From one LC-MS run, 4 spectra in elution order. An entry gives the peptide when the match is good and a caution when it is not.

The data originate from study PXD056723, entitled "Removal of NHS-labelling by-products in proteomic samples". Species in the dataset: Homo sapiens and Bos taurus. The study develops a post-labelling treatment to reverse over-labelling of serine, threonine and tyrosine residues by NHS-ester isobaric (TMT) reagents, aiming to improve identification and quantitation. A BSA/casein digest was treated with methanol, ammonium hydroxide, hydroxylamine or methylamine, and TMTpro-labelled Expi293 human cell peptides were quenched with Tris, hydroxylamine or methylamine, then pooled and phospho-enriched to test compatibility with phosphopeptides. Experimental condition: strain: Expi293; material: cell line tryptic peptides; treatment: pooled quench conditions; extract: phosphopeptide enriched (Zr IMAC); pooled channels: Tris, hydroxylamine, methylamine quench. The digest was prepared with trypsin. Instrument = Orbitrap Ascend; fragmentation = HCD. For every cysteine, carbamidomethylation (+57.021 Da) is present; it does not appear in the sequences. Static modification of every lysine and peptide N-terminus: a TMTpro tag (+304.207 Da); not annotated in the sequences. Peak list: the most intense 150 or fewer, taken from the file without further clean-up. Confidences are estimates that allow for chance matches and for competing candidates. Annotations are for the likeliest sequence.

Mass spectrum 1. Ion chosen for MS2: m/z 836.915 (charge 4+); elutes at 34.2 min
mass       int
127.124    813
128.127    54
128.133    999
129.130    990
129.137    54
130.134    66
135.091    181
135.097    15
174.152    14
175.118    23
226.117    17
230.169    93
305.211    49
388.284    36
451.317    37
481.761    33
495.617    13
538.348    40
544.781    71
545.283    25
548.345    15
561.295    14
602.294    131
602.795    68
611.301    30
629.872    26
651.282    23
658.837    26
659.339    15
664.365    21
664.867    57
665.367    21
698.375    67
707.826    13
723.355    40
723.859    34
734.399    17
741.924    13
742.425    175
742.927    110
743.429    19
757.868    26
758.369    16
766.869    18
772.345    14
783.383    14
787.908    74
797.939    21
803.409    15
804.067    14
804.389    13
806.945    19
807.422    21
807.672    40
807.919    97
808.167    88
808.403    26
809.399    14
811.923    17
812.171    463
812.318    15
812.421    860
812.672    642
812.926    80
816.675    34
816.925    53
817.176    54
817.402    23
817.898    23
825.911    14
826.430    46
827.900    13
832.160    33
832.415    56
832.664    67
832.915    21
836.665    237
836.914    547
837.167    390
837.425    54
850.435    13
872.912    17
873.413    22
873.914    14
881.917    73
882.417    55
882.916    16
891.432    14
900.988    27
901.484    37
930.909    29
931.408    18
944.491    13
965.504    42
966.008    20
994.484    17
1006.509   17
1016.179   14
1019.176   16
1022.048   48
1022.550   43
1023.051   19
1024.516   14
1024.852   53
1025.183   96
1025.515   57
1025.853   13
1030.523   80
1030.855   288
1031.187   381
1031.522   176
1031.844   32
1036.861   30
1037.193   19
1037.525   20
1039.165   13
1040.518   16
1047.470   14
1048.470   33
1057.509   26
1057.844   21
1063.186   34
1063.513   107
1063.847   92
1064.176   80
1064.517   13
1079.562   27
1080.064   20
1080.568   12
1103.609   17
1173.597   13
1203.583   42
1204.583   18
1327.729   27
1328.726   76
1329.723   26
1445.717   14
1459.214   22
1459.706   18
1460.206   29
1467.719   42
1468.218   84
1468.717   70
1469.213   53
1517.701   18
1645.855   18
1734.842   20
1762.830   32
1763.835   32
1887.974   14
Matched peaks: 128.133 reporter, 129.130 reporter, 812.421 parent-H3PO4(4+) 13C, 127.124 reporter, 812.672 parent-H3PO4(4+) 13C2, 836.914 parent(4+) 13C, 812.171 parent-H3PO4(4+), 837.167 parent(4+) 13C2, 836.665 parent(4+), 742.425 y7(2+), 602.294 b9-H3PO4(2+), 742.927 y7(2+) 13C, 812.926 parent-H3PO4(4+) 13C3, 881.917 b14-H3PO4(2+), 544.781 b8-H3PO4(2+), 602.795 b9-H3PO4(2+) 13C, 832.664 parent-NH3(4+) 13C, 698.375 y3, 130.134 reporter, 832.415 parent-NH3(4+), 882.417 b14-H3PO4(2+) 13C, 129.137 reporter, 128.127 reporter, 837.425 parent(4+) 13C3, 305.211 whole tag, 1022.048 y12(2+), 826.430 y4, 1022.550 y12(2+) 13C, 965.504 y11(2+), 1203.583 b9-H3PO4, 538.348 y2, 723.355 b11-H3PO4(2+), 901.484 y10(2+) 13C, 451.317 y1, 723.859 b11-H3PO4(2+) 13C, 481.761 b6(2+), 832.160 parent-H2O(4+), 1763.835 b14-H3PO4 13C, 1762.830 b14-H3PO4, 930.909 b14(2+), 900.988 y10(2+), 1079.562 y13(2+), 629.872 y5(2+), 658.837 b10-H3PO4(2+), 545.283 b8-H3PO4(2+) 13C, 651.282 b9(2+), 817.898 b13-H3PO4(2+) 13C, 817.402 b13-H3PO4(2+), 832.915 parent-NH3(4+) 13C2, 797.939 y8-H2O(2+), 1080.064 y13(2+) 13C, 966.008 y11(2+) 13C, 743.429 y7(2+) 13C2, 806.945 y8(2+), 1023.051 y12(2+) 13C2, 931.408 b14(2+) 13C, 766.869 b12-H3PO4(2+), 1204.583 b9-H3PO4 13C, 994.484 b16-H3PO4(2+), 882.916 b14-H3PO4(2+) 13C2, 548.345 b2, 659.339 b10-H3PO4(2+) 13C, 772.345 b11(2+), 1445.717 b11-H3PO4, 707.826 b10(2+), 1080.568 y13(2+) 13C2
Peptide call: SRPTSEGS[+79.9663]DIESTEPQKQCSK as its M+1 isotope
Reliability: 90%
Could also be: SRPTS[+79.9663]EGSDIESTEPQKQCSK as its M+1 isotope - 5%
The peaks do not settle the modification site.
Cleavages seen: 13 of 20
From protein: La-related protein 7 (LARP7, Q4G0J3)
Neutral mass: 3343.631 Da (M+1 peak)

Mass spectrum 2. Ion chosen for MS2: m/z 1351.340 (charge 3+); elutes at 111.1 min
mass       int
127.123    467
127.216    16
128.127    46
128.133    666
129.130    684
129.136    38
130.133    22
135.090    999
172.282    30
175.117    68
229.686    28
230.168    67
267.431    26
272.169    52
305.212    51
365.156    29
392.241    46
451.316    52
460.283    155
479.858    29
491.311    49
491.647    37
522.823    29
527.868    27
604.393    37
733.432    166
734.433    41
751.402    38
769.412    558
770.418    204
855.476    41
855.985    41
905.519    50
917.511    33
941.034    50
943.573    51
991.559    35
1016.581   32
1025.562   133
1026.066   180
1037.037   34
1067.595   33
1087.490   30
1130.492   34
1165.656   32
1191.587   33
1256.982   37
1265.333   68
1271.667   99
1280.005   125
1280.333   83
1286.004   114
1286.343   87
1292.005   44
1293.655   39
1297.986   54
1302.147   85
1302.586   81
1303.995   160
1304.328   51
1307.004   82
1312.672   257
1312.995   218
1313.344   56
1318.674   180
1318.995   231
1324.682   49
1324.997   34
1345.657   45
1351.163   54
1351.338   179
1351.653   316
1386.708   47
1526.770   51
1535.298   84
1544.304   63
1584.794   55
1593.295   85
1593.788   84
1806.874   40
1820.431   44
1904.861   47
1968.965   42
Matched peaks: 129.130 reporter, 128.133 reporter, 769.412 y7, 127.123 reporter, 770.418 y7 13C, 1026.066 b17-H3PO4(2+) 13C, 733.432 b4, 460.283 y4, 1025.562 b17-H3PO4(2+), 1271.667 b21(2+), 175.117 y1, 305.212 whole tag, 943.573 b6, 491.311 b2, 1386.708 b23(2+), 392.241 b1, 128.127 reporter, 855.985 b13(2+) 13C, 855.476 b13(2+), 734.433 b4 13C, 751.402 y7-H2O, 129.136 reporter, 604.393 b3, 130.133 reporter
Peptide call: SVIEPLPVTPTRDVATS[+79.9663]PISPTENNTT[+79.9663]PPDALTR as its M+1 isotope
Reliability: 55%
Could also be: SVIEPLPVTPTRDVATS[+79.9663]PISPTENNT[+79.9663]TPPDALTR as its M+1 isotope - 5%; SVIEPLPVTPTRDVATS[+79.9663]PIS[+79.9663]PTENNTTPPDALTR as its M+1 isotope - 5%
The peaks do not settle the modification site.
Neutral mass: 4050.998 Da (M+1 peak)

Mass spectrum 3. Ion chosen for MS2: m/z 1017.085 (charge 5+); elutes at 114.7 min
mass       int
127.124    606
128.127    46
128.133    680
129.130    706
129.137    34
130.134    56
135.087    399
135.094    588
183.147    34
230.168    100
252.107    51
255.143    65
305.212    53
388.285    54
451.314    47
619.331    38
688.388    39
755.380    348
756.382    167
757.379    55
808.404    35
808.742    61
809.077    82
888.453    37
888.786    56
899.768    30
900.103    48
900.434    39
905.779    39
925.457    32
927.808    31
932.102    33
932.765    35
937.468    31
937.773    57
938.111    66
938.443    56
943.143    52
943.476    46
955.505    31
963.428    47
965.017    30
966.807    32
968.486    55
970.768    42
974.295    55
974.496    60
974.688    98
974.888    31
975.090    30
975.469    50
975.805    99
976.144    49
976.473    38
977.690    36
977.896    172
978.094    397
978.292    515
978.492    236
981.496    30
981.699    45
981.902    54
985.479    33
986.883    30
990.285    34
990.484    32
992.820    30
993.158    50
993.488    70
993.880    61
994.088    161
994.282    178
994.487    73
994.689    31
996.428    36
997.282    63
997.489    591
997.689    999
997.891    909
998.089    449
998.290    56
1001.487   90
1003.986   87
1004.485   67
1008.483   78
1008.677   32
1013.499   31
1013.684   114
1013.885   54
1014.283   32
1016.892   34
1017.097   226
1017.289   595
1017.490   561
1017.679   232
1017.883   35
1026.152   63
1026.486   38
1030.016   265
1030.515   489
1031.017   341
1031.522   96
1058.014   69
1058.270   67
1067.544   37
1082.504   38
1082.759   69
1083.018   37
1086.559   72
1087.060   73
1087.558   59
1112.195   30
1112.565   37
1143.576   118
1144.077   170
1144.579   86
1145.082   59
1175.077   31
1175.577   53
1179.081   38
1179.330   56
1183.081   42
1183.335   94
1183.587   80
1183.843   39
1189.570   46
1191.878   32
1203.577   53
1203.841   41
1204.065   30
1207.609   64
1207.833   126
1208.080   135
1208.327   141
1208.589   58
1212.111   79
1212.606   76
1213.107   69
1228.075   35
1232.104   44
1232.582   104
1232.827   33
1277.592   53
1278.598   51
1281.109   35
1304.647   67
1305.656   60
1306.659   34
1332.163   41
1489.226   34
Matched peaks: 997.689 parent-H3PO4(5+) 13C2, 997.891 parent-H3PO4(5+) 13C3, 129.130 reporter, 128.133 reporter, 127.124 reporter, 997.489 parent-H3PO4(5+) 13C, 1030.515 y18(2+) 13C, 755.380 y7, 1031.017 y18(2+) 13C2, 1030.016 y18(2+), 1144.077 y20(2+) 13C, 756.382 y7 13C, 1143.576 y20(2+), 1031.522 y18(2+) 13C3, 1003.986 b12(2+), 1144.579 y20(2+) 13C2, 809.077 y21(3+) 13C2, 1212.111 y21(2+), 1212.606 y21(2+) 13C, 1087.060 y19(2+) 13C, 1086.559 y19(2+), 1213.107 y21(2+) 13C2, 1004.485 b12(2+) 13C, 255.143 y2-NH3, 997.282 parent-H3PO4(5+), 808.742 y21(3+) 13C, 1145.082 y20(2+) 13C3, 1087.558 y19(2+) 13C2, 130.134 reporter, 757.379 y7 13C2, 1203.577 y21-NH3(2+), 1277.592 y11, 305.212 whole tag, 1278.598 y11 13C, 1189.570 b16(2+), 128.127 reporter, 688.388 b7(2+), 619.331 b4-H3PO4, 808.404 y21(3+), 129.137 reporter, 925.457 b6-H2O, 937.468 b11-H2O(2+), 981.496 y17(2+)
Peptide call: TGSS[+79.9663]LLKEEEEDGQEGS[+79.9663]IHNLPLVTSQRPFYDGPMPTPR as its M+1 isotope
Reliability: 35%
Could also be: TGS[+79.9663]SLLKEEEEDGQEGS[+79.9663]IHNLPLVTSQRPFYDGPMPTPR as its M+1 isotope - 30%; T[+79.9663]GSSLLKEEEEDGQEGS[+79.9663]IHNLPLVTSQRPFYDGPMPTPR as its M+1 isotope - 10%
The peaks do not settle the modification site.
Neutral mass: 5080.389 Da (M+1 peak)

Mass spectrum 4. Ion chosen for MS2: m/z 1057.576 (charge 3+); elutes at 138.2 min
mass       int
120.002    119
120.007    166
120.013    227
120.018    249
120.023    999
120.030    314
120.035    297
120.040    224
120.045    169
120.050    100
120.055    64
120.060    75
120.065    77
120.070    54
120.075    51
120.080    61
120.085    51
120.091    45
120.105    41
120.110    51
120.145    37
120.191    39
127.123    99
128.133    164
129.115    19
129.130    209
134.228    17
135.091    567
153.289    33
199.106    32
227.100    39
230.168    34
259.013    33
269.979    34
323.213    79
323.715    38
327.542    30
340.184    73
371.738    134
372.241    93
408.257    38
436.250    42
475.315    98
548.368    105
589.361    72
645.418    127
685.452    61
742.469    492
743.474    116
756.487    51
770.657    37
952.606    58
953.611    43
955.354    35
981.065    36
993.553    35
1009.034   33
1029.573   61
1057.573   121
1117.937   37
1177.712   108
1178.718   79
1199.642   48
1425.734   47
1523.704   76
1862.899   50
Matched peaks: 742.469 y4, 129.130 reporter, 128.133 reporter, 371.738 y4(2+), 645.418 y3, 743.474 y4 13C, 1177.712 y9, 548.368 y2, 127.123 reporter, 475.315 b2, 372.241 y4(2+) 13C, 1178.718 y9 13C, 323.213 y3(2+), 340.184 internal LEP, 589.361 y9(2+), 685.452 b4, 1029.573 b8, 952.606 y6, 756.487 b5, 1199.642 b10-H3PO4, 953.611 y6 13C, 436.250 internal PGAPL, 323.715 y3(2+) 13C
Peptide call: GIPLATGDTS[+79.9663]LEPELLPGAPLPPPK as its M+2 isotope
Reliability: 60%
Could also be: GIPLATGDT[+79.9663]SLEPELLPGAPLPPPK as its M+2 isotope - 30%
The peaks do not settle the modification site.
From protein: Eukaryotic translation initiation factor 3 subunit G (EIF3G, Q3ZC12)
Neutral mass: 3169.706 Da (M+2 peak)